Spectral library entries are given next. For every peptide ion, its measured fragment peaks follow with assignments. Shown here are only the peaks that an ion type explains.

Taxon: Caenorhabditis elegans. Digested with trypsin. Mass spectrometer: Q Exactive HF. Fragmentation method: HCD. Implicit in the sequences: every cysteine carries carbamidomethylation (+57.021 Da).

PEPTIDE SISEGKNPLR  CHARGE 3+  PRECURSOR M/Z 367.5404
684.414 24 y6+
499.300 28 y4+
450.748 19 y8++
385.255 24 y3+
342.711 15 y6++
201.123 14 b2+
175.119 42 y1+
173.128 100 a2+
102.055 15 immonium E
87.055 5 immonium N
86.096 77 immonium L/I
84.081 53 immonium K-NH3
84.045 13 immonium E-H2O
Estimated probability: 0.99